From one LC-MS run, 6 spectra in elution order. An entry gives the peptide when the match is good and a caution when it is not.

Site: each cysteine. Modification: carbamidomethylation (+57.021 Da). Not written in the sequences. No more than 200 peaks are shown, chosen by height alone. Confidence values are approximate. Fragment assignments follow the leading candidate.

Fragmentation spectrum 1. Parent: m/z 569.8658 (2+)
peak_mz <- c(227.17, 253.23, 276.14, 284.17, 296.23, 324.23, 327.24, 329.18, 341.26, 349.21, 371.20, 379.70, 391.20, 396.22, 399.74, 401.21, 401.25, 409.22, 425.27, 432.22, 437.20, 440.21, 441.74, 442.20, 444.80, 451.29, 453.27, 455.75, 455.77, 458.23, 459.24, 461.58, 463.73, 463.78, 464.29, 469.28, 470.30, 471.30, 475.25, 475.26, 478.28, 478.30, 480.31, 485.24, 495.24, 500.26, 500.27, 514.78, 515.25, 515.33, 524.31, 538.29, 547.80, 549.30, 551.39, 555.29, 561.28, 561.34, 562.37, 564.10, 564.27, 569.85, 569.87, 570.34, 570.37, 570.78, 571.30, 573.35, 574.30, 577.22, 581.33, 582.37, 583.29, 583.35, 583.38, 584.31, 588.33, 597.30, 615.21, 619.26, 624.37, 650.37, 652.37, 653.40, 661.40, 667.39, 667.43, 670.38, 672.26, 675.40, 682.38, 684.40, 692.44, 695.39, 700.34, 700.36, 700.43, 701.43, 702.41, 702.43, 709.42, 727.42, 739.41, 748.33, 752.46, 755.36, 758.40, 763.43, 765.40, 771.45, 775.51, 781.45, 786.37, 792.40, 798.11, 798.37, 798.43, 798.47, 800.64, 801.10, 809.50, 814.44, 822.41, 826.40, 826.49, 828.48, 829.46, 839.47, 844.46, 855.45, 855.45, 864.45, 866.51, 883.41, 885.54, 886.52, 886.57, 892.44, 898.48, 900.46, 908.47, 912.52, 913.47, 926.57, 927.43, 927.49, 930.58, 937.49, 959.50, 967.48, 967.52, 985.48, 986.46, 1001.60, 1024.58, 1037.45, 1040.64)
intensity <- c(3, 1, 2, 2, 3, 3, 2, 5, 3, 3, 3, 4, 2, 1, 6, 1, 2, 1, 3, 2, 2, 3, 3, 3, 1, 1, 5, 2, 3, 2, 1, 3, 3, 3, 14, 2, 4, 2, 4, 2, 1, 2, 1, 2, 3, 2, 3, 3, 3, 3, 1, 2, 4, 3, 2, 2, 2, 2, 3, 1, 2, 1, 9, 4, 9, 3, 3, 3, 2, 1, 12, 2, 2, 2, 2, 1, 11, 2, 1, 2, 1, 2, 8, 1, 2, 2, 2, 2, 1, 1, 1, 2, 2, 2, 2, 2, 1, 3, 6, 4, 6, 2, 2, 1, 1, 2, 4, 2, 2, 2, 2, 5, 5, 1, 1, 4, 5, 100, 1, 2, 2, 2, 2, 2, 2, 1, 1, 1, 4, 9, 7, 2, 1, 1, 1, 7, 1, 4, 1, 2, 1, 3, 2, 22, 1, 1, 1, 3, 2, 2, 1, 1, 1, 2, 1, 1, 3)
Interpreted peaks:
- y4+, 475.25
- y5+ +I, 588.33
- y6+ +I, 701.43
- y7+ +P, 798.47
- y7++, 399.74
- y8+ +K, 926.57
- y8++, 463.78
- b3+ +VLK, 341.26
- b5+ +PI, 551.39
- y3-NH3+, 329.18
- y4-NH3+, 458.23
- y6-NH3+, 684.40
- y7-NH3+, 781.45
- b3-NH3+, 324.23
- b7-H2O+, 775.51
- parent-NH3++, 561.34
- parent++, 569.87
- internal IEQ, 371.20
- internal PIIE, 453.27
- internal PIIEQ, 581.33
- internal PIIEQA, 652.37
- parent++ 13C, 570.37
Proposed sequence: VLKPIIEQAK, likely

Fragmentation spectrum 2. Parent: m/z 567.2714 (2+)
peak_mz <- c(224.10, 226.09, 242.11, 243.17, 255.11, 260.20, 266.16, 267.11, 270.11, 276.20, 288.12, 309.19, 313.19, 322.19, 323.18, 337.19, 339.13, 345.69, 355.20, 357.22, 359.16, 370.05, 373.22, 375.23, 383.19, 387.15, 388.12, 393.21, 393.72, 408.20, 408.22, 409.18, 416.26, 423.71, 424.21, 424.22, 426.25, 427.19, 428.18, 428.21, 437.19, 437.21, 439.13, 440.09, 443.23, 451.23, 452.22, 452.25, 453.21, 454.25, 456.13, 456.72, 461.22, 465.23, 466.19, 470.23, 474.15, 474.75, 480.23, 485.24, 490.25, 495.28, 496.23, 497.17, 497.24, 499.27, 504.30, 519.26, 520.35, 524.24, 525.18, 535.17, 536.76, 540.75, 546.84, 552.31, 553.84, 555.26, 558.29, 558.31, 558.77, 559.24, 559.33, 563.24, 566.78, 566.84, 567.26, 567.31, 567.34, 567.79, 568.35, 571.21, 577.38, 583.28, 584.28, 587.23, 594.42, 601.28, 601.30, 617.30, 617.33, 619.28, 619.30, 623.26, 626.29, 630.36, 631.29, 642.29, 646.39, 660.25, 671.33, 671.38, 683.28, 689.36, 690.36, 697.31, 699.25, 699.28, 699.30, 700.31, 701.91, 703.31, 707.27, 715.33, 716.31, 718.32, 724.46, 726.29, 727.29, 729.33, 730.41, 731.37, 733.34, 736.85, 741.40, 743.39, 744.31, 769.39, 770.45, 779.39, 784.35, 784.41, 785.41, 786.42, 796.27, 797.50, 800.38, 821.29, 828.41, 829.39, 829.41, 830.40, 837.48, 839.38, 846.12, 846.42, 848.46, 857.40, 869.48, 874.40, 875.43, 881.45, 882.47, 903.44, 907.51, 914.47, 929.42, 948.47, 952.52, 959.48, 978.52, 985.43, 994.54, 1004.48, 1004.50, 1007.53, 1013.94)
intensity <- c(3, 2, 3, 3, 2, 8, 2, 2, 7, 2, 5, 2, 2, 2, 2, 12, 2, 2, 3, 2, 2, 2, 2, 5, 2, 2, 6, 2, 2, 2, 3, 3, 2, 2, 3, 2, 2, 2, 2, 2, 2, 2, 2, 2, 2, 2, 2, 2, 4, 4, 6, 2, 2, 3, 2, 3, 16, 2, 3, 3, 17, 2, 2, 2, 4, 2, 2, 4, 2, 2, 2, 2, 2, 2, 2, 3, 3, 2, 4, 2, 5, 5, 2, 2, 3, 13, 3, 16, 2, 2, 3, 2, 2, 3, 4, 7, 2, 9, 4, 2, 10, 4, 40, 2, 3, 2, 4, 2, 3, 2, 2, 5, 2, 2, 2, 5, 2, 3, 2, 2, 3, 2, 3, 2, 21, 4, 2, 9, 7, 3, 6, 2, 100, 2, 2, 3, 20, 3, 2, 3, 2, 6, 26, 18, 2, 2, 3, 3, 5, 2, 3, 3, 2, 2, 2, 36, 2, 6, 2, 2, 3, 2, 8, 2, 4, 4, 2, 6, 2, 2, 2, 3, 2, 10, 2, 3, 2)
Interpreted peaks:
- y2+ +LK, 260.20
- y3+ +D, 375.23
- y4+ +D, 490.25
- y5+ +E, 619.30
- y6+ +N, 733.34
- y7+ +L, 846.42
- y7++, 423.71
- y9+ +GT, 1004.48
- b3+ +EGT, 288.12
- y2-NH3+, 243.17
- y3-H2O+, 357.22
- y5-H2O+, 601.28
- y6-H2O+, 715.33
- y6-NH3+, 716.31
- y7-H2O+, 828.41
- y7-NH3+, 829.39
- y8-H2O++, 465.23
- b3-H2O+, 270.11
- b4-H2O+, 383.19
- b5-H2O+, 497.24
- b6-H2O+, 626.29
- parent++, 567.26
- internal NEDD, 474.15
- y7-H2O+ 13C, 829.41
Proposed sequence: EGTLNEDDLK, likely / EGTINEDDLK, long shot

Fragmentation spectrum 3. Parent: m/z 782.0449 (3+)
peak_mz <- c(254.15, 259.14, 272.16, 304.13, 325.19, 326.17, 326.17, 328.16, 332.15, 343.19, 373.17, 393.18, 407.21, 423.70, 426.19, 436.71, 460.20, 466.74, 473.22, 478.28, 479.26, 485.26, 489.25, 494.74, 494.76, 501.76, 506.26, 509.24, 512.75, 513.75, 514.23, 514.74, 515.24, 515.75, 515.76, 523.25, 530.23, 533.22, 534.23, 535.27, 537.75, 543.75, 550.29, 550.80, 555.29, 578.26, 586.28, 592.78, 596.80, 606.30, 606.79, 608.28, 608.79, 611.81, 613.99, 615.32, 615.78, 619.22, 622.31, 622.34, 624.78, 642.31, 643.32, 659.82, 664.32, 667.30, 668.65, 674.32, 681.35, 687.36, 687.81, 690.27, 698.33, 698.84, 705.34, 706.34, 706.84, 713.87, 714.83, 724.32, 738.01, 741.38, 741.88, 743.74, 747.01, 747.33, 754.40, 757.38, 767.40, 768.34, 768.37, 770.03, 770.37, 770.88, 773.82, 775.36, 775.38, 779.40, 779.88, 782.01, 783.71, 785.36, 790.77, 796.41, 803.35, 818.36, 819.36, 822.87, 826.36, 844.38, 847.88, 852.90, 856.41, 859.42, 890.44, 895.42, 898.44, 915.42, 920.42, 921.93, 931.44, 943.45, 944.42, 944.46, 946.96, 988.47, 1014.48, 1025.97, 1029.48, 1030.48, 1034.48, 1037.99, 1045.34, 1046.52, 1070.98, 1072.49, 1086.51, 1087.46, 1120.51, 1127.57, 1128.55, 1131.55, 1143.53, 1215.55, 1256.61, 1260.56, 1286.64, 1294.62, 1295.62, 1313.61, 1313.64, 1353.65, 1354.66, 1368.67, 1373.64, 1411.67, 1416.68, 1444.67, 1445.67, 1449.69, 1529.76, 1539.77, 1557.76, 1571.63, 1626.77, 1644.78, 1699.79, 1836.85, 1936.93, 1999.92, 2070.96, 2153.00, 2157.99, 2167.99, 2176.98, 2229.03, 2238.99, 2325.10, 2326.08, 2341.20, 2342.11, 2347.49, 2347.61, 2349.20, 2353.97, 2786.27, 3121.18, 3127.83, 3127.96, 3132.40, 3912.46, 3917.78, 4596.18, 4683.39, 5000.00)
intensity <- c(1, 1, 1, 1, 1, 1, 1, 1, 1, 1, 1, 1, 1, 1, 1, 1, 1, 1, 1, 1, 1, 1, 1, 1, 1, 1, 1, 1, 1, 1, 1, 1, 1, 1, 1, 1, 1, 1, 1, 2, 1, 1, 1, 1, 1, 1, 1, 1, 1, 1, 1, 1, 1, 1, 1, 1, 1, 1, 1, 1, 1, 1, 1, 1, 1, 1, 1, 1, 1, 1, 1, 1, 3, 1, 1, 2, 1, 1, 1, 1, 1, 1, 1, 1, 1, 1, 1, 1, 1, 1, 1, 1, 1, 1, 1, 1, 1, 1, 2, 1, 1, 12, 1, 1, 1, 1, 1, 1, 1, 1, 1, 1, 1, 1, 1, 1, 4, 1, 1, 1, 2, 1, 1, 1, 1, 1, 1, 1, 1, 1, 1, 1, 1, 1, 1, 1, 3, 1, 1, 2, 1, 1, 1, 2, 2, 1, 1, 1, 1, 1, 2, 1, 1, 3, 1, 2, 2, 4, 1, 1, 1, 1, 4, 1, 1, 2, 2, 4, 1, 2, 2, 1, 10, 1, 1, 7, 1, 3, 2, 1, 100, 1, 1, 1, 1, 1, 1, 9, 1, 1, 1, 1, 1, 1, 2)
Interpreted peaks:
- b3+ +IAS, 272.16
- b4+ +A, 343.19
- b5+ +Y, 506.26
- b6+ +H, 643.32
- b7+ +C, 803.35
- b8+ +K, 931.44
- b10+ +PV, 1127.57
- b11+ +E, 1256.61
- b12+ +G, 1313.64
- b13+ +M, 1444.67
- b14+ +I, 1557.76
- b15+ +S, 1644.78
- y12-H2O++, 698.33
- b3-H2O+, 254.15
- b4-H2O+, 325.19
- b7-H2O++, 393.18
- b10-H2O++, 555.29
- b12-H2O+, 1295.62
- b14-H2O+, 1539.77
- b14-H2O++, 770.37
- b15-H2O+, 1626.77
- b16-H2O++, 895.42
- a6+, 615.32
- a7+, 775.36
- a13+, 1416.68
- a14+, 1529.76
- b13+ 13C, 1445.67
Proposed sequence: IASAYHCKPVEGMISYQM(ox)SR, likely

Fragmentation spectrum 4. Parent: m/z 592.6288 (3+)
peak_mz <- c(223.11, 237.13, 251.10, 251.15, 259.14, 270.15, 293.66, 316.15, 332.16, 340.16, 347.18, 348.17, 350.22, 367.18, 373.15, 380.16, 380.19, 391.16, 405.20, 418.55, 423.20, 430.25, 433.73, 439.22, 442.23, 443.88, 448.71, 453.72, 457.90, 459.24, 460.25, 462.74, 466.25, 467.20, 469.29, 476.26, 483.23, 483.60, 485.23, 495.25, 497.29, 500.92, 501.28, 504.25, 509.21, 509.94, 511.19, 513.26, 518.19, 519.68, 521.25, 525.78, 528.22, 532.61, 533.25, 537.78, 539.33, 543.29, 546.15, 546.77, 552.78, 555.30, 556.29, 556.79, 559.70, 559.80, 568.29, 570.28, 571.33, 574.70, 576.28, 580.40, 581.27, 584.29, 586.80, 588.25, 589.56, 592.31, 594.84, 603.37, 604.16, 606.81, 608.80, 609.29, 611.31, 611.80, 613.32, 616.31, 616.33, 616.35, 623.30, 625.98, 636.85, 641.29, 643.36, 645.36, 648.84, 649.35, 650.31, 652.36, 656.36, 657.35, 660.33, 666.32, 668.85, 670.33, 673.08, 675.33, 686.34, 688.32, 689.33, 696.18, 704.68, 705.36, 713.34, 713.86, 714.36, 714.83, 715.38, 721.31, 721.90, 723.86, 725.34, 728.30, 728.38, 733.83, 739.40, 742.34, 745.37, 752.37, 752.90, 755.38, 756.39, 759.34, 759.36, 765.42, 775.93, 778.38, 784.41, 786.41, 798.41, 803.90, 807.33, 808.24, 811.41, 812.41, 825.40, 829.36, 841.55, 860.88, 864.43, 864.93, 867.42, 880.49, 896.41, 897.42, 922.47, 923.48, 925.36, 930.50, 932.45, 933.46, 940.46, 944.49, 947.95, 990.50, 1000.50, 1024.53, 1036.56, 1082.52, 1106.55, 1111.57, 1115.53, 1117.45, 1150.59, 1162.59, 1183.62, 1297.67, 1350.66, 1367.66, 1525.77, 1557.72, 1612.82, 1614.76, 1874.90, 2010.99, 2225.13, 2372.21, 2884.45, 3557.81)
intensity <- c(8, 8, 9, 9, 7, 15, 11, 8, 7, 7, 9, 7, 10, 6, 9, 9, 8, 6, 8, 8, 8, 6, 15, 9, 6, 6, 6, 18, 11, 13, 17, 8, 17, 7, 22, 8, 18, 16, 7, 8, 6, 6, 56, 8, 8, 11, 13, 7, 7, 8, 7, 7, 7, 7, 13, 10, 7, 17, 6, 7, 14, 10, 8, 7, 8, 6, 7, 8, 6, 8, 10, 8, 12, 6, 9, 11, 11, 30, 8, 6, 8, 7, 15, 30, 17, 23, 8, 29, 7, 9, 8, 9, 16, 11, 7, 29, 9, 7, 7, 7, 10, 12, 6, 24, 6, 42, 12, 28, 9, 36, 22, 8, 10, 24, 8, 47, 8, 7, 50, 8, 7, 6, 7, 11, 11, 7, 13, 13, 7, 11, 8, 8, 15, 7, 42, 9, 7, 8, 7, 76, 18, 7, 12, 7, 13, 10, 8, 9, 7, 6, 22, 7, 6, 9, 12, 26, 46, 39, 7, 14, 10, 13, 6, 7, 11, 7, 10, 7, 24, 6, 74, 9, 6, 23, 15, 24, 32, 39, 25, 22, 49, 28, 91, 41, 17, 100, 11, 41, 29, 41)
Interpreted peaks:
- y5+, 501.28
- y6+ +D, 616.31
- y7+ +V, 715.38
- y8+ +A, 786.41
- y10+ +IH, 1036.56
- y11+ +N, 1150.59
- y12+ +F, 1297.67
- y12++, 649.35
- y13++ +E, 713.86
- y14+ +V, 1525.77
- y15+ +S, 1612.82
- b2+ +YS, 251.10
- y2-NH3+, 259.14
- y15-NH3++, 798.41
- b3-H2O+, 332.16
- b13-H2O++, 713.34
- b14-NH3++, 742.34
- a2+, 223.11
- internal SVE, 316.15
- internal EFN-H2O, 373.15
- internal EFN, 391.16
- internal HAVD, 423.20
- y13++ 13C, 714.36
Proposed sequence: YSVEFNIHAVDAPGTR, near certain
Theoretical neutral mass: 1774.8638 Da

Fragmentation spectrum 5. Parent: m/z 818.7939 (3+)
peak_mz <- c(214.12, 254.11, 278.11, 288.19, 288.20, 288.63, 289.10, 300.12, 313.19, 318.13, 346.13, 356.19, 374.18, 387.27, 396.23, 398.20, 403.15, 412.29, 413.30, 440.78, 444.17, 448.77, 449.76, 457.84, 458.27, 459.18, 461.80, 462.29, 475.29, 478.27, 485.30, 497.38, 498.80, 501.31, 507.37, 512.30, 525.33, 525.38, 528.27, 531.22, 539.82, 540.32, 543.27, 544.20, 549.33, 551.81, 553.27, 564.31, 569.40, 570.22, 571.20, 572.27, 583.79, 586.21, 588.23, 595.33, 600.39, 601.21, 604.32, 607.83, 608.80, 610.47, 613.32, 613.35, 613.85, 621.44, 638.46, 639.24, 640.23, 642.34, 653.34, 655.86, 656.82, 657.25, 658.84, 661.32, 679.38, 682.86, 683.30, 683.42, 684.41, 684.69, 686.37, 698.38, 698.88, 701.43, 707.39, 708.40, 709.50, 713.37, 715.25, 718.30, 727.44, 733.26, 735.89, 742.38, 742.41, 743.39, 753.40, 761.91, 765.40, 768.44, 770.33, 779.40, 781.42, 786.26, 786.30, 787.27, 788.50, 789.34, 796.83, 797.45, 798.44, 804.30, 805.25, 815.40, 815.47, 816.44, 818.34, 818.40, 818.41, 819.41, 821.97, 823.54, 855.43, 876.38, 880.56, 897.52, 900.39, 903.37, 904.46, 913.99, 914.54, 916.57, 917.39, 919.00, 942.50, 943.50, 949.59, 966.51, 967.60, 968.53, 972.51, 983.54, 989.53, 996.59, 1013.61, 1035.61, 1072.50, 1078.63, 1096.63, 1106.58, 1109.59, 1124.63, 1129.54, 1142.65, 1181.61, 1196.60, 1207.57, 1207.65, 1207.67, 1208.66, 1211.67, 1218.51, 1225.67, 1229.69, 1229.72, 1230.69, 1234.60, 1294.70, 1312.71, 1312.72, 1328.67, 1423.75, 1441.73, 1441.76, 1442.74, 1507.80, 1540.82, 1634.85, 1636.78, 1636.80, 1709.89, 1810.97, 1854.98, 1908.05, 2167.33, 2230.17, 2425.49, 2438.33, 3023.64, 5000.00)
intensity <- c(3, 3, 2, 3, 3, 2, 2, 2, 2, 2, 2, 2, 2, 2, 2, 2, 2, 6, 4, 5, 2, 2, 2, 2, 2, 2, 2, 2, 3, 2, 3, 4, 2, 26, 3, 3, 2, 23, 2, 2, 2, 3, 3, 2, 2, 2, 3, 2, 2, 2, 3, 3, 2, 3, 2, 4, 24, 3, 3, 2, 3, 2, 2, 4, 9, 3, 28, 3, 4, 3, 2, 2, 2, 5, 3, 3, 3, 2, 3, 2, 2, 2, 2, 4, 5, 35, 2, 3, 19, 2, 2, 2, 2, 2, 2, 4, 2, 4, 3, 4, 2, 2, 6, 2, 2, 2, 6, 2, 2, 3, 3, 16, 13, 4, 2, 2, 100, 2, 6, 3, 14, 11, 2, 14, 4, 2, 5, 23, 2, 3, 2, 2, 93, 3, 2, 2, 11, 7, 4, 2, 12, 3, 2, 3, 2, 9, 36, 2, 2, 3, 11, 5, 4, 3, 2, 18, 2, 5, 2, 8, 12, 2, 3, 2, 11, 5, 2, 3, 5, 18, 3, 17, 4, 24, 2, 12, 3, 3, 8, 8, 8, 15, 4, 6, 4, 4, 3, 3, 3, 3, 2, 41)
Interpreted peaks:
- y7+, 815.47
- y8+ +V, 914.54
- y9+ +V, 1013.61
- y10+ +E, 1142.65
- b6+, 642.34
- b10+, 1124.63
- b11+ +S, 1211.67
- b12+ +T, 1312.71
- b13+ +E, 1441.76
- b14+ +V, 1540.82
- y7-NH3+, 798.44
- y8-NH3+, 897.52
- y8-H2O++, 448.77
- y9-NH3+, 996.59
- y9-NH3++, 498.80
- y11-H2O++, 613.35
- y11-NH3++, 613.85
- y12-H2O+, 1312.72
- b4-H2O+, 396.23
- b12-H2O+, 1294.70
- b13-H2O+, 1423.75
- b14-H2O++, 761.91
- a10+, 1096.63
- internal STE-H2O, 300.12
- internal SKP, 313.19
- internal STE, 318.13
- internal PSTEVV, 613.32
Proposed sequence: TSKPVEEKKPSTEVVPSTNLRK, very likely
Theoretical neutral mass: 2453.3490 Da | From protein: SAP domain-containing protein (EDS130_LOCUS11135, A0A814BKA9)

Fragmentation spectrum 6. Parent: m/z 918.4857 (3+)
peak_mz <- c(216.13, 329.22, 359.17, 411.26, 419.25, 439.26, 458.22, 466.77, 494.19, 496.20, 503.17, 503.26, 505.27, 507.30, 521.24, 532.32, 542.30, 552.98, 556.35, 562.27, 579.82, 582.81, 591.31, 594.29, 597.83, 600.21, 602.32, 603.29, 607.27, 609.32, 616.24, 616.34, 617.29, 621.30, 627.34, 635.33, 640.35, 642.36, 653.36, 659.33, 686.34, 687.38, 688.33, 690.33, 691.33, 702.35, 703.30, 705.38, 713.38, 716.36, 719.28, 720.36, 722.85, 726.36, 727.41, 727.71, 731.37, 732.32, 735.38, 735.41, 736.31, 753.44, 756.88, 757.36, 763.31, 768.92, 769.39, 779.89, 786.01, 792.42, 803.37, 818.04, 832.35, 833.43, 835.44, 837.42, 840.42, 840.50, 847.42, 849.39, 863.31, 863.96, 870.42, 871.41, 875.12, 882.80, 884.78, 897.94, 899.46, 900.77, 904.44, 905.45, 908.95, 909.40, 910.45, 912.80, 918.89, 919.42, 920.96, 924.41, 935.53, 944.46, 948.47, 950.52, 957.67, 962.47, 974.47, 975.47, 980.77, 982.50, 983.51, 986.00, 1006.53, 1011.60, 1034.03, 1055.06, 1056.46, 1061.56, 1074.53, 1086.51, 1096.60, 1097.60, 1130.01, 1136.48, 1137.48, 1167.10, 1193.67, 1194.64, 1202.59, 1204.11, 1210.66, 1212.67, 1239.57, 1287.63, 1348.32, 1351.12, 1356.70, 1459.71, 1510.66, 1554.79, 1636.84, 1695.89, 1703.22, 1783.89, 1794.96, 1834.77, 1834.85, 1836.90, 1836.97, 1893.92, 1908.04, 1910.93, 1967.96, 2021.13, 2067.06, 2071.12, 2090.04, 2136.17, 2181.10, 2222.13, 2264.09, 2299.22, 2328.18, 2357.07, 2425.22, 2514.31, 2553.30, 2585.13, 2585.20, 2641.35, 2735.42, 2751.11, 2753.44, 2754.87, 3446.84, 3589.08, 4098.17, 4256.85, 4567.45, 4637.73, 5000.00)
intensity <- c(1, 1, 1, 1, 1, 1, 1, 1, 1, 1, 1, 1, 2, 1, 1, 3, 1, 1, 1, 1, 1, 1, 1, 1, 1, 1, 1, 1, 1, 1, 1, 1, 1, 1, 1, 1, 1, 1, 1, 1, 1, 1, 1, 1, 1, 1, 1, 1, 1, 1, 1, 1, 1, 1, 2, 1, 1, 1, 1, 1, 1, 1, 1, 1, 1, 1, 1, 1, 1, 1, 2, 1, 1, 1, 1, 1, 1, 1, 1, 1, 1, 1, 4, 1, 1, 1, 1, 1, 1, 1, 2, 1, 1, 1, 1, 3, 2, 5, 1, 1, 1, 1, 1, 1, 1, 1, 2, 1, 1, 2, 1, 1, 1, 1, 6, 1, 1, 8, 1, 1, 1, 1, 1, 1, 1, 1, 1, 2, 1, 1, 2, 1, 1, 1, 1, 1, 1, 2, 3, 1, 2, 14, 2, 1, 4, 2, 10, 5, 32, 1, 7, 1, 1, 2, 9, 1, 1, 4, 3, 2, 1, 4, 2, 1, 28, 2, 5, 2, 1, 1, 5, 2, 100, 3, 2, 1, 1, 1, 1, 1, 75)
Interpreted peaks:
- y3+ +PFR, 419.25
- y4+ +L, 532.32
- y9++, 582.81
- y17+, 2067.06
- y17++, 1034.03
- y18+ +N, 2181.10
- y19+ +F, 2328.18
- y20+ +P, 2425.22
- y21+ +K, 2553.30
- b3+ +LSK, 329.22
- b6+ +PFN, 687.38
- b19+, 2222.13
- y11-NH3++, 720.36
- y20-H2O++, 1204.11
- b12-H2O++, 640.35
- b18-NH3+, 2090.04
- parent-NH3+++, 912.80
- parent+, 2753.44
Proposed sequence: LSKPFNPLLGETYEFVRDDLPFR, very likely
Theoretical neutral mass: 2752.4225 Da
Further peaks fit a co-eluting peptide: LESQYDILVPELYPLIAQQHQMK, charge 3, m/z 919.48; its peaks: b4+ 458.22, b6+ 736.31, y7+ 870.42, y8+ 983.51, b9+ 1061.56, y9+ 1096.60, y14+ 1695.89, y15+ 1794.96, y16+ 1908.04, y17+ 2021.13, y19+ 2299.22, y21+ 2514.31

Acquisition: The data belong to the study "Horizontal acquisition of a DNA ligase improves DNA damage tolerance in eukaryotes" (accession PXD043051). Sample source (organism): Adineta vaga. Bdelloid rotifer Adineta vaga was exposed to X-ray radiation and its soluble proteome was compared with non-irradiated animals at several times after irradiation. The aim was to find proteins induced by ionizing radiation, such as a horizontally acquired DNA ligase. Conditions of this sample: material: whole animal soluble protein extract. Proteins were digested with trypsin. The peptides were measured on timsTOF Pro.